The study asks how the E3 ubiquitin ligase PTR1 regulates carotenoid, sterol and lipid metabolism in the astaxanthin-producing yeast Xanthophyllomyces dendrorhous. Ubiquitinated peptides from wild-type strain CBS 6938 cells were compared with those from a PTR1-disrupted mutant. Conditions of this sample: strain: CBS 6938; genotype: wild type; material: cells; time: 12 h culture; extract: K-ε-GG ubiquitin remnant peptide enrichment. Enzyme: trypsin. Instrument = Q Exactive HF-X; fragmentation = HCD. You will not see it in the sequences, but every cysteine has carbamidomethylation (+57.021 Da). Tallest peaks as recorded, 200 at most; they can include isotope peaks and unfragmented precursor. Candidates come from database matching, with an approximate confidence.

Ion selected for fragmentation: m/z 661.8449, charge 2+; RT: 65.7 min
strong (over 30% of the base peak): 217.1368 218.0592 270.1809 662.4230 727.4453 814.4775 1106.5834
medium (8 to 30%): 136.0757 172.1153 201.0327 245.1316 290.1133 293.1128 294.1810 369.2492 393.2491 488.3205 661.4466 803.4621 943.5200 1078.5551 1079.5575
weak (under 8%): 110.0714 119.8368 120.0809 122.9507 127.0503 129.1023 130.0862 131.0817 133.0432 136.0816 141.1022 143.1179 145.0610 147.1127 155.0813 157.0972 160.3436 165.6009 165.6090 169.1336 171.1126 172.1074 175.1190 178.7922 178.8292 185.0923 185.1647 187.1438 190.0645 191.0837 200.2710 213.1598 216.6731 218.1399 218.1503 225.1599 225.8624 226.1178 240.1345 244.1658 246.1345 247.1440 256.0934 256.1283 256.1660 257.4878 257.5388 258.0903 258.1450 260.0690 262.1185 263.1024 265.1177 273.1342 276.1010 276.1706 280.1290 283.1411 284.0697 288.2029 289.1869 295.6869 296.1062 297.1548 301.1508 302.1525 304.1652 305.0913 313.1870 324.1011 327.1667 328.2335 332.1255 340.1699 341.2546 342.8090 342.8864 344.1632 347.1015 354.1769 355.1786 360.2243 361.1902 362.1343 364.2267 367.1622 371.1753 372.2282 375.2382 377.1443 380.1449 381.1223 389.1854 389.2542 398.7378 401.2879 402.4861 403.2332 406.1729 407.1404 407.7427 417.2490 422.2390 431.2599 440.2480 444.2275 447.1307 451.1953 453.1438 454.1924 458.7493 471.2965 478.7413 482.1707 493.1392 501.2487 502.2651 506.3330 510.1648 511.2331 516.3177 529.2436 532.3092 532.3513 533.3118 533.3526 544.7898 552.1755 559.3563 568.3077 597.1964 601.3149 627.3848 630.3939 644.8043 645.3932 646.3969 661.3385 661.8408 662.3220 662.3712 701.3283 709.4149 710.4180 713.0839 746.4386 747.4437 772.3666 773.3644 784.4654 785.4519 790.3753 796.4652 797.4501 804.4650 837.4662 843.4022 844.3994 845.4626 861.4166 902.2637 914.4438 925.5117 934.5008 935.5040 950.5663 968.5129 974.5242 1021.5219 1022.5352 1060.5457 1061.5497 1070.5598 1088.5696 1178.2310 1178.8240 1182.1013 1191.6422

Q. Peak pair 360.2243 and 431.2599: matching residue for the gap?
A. Gap of 71.0356 observed, consistent with residue mass 71.0371 for alanine (A).

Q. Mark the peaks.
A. 147.1127 = y1 +K; 218.1503 = y2 +A; 289.1869 = y3 +A; 360.2243 = y4 +A; 431.2599 = y5 +A; 532.3092 = y6 +T; 645.3932 = y7 +L; 746.4386 = y8 +T; 803.4621 = y9 +G; 934.5008 = y10 +M; 1078.5551 = y12 +GS; 1191.6422 = y13 +I; 245.1316 = b2 +MI; 302.1525 = b3 +G; 389.1854 = b4 +S; 129.1023 = y1-18; 130.0862 = y1-17; 627.3848 = y7-18; 785.4519 = y9-18; 458.7493 = y10-18^2; 502.2651 = y11-18^2; 1060.5457 = y12-18; 371.1753 = b4-18; 217.1368 = a2; 361.1902 = a4; 661.8408 = precursor^2; 240.1345 = internal IGS-18; 258.0903 = internal GSM-18; 258.1450 = internal IGS; 276.1010 = internal GSM; 218.1399 = a2 isotope; 246.1345 = b2 isotope; 533.3118 = y6 isotope; 646.3969 = y7 isotope; 747.4437 = y8 isotope; 804.4650 = y9 isotope; 935.5040 = y10 isotope; 1061.5497 = y12-18 isotope; 1079.5575 = y12 isotope

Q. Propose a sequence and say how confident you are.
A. MIGSMGTLTAAAAK
Est. probability: 99%

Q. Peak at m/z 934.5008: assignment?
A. The signal at m/z 934.5008 is annotated y10: the last 10 residues (MGTLTAAAAK), charge 1+.

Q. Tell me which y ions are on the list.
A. y1, y2, y3, y4, y5, y6, y7, y8, y9, y10, y12 and y13.